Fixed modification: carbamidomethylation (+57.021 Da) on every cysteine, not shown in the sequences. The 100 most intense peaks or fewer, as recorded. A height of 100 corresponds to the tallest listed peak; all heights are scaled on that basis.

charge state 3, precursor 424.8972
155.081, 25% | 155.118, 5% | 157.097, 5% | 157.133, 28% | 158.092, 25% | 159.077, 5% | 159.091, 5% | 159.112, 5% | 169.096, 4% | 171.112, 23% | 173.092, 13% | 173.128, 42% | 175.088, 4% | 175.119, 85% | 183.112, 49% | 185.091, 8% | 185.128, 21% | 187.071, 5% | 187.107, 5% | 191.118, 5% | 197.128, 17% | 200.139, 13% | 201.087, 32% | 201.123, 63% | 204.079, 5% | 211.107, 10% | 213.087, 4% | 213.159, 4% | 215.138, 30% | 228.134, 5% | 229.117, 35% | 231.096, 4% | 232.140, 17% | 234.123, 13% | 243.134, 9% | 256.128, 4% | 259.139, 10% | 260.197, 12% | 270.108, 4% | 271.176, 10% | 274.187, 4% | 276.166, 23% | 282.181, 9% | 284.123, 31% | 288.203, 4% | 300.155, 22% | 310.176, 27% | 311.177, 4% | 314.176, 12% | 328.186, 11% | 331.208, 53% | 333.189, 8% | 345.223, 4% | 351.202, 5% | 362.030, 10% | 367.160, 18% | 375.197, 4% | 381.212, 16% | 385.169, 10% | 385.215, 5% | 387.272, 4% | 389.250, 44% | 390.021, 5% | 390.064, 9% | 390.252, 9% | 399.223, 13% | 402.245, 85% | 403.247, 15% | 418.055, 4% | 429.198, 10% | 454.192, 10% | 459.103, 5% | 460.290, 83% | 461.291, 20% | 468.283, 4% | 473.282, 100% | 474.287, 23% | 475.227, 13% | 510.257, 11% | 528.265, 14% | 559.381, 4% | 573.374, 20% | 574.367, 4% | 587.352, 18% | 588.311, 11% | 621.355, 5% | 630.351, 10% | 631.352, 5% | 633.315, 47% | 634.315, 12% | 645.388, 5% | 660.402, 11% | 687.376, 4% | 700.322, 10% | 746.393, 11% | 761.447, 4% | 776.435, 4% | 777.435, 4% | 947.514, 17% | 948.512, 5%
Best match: LDPGETSLALTR
Match probability: 99%
Other possibilities: none found
Mods: none | Monoisotopic mass: 1271.6721 Da | Precursor error: -1.9 ppm | Share of listed intensity explained: 32% | Bond coverage: 9 of 11 | Species: Ruegeria pomeroyi | Neutral mass: 1271.670 Da | Stretches of unproven order: L1-D2, G4-E5
Assignments:
- 175.119: y1+
- 276.166: y2+
- 389.250: y3+
- 460.290: y4+
- 573.374: y5+
- 660.402: y6+
- 761.447: y7+
- 947.514: y9+
- 229.117: b2+
- 700.322: b7+
- 158.092: y1-NH3+
- 259.139: y2-NH3+
- 211.107: b2-H2O+
- 201.123: a2+
- 270.108: int DPG
- 284.123: int PGE
- 385.169: int PGET
- 390.252: y3+ M+1
- 461.291: y4+ M+1
- 948.512: y9+ M+1

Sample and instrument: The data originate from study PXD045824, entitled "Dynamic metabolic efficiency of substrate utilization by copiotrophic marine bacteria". The study's record names Alteromonas macleodii and Ruegeria pomeroyi DSS-3. The sample: strain: DSS-3; material: cells; medium: acetate. Protease for the digest: trypsin. Which instrument? Orbitrap Fusion.